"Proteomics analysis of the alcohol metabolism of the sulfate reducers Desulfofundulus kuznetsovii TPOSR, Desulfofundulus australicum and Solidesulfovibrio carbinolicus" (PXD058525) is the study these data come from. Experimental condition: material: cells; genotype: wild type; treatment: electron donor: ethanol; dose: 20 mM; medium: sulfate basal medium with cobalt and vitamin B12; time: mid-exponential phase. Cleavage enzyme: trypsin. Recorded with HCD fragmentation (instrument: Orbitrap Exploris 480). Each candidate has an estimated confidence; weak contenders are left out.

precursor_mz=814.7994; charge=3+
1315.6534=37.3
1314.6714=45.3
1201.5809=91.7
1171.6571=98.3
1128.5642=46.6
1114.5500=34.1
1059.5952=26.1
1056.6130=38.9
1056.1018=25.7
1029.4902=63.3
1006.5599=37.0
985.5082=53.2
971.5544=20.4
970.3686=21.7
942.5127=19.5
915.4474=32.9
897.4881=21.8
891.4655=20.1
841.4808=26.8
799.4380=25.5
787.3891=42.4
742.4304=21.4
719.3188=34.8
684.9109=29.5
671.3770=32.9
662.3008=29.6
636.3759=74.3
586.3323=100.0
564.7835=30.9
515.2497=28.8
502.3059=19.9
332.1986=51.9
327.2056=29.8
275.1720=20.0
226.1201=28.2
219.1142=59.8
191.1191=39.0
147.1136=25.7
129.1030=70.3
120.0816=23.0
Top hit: AFLVAVNKTDLVPQKDMLALQK
Posterior probability: 0.90
Mods: none; Formula: C111H188N28O31S; Monoisotopic mass: 2441.3716 Da; Precursor error: +2.0 ppm; Backbone bonds with an ion: 7 of 21; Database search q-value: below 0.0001; Residues whose order the peaks leave open: A1-F2, V4-A5, V6-D10, L11-V12, P13-L20
Peaks accounted for: 120.0816 [F immonium], 129.1030 [y1-H2O], 147.1136 [y1], 191.1191 [a2], 219.1142 [b2], 275.1720 [y2], 332.1986 [b3], 502.3059 [b5], 586.3323 [y10++], 636.3759 [b12++], 1056.1018 [y19++], 1059.5952 [b10], 1171.6571 [y10]